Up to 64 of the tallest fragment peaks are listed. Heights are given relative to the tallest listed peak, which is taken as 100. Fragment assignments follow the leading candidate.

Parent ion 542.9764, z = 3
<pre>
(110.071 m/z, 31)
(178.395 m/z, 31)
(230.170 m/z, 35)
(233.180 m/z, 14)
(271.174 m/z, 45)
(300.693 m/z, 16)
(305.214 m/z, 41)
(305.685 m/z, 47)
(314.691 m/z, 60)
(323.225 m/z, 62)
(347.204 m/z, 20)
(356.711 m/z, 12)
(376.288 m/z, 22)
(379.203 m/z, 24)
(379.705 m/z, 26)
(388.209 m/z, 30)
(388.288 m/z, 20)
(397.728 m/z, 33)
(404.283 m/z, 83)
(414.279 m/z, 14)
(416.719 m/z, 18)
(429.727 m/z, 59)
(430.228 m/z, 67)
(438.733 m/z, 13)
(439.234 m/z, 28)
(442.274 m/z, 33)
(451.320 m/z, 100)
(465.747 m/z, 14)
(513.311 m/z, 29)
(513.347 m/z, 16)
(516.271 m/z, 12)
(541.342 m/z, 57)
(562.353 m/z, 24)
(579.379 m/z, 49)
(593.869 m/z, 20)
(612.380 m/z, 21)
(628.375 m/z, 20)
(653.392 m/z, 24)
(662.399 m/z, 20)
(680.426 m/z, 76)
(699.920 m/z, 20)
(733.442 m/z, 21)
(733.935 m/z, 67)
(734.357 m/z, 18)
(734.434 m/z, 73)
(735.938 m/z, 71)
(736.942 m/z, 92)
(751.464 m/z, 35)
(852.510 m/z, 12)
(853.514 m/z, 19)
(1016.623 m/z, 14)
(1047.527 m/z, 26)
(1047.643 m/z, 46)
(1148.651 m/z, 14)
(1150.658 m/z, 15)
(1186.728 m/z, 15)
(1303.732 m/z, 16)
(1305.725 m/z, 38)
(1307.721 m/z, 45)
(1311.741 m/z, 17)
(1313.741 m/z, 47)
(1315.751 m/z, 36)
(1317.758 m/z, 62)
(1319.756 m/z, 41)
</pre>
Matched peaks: y(1) (451.320) | y(2) (579.379) | y(3) (680.426) | y(4) (751.464) | y(5) (852.510) | b(1) (404.283) | b(2) (541.342) | b(2)²⁺ (271.174) | b(3) (628.375) | b(3)²⁺ (314.691) | b(4)²⁺ (388.209) | b(5)²⁺ (438.733) | y(2)-NH3 (562.353) | y(4)-NH3 (734.434) | b(3)-H2O²⁺ (305.685) | b(4)-H2O²⁺ (379.203) | b(5)-H2O²⁺ (429.727) | a(1) (376.288) | a(2) (513.347) | imm. H (110.071) | cleaved tag (305.214)
Matches:
#1 (+304.21)-VHSM(+15.99)TATQK(+304.21) [near certain]
Mods: a TMTpro tag on the N-terminus, oxidation on M4 and a TMTpro tag on K9
Molecular formula: C57[13C]14H121N15[15N]4O21S
Calculated mass: 1625.9056 Da
Precursor mass error: +1.1 ppm
Intensity explained: 41%
Bonds covered: 8 of 8
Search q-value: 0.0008
Termini: one end was not made by the enzyme

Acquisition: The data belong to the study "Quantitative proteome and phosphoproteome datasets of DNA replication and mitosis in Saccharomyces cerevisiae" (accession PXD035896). This one is from Saccharomyces cerevisiae. Sample details: strain: W303; material: cells; genotype: wild type; medium: YEPD (yeast extract, peptone, glucose); method: TMT isobaric labelling. The protein sample was treated with trypsin for digestion. The method of fragmentation was HCD.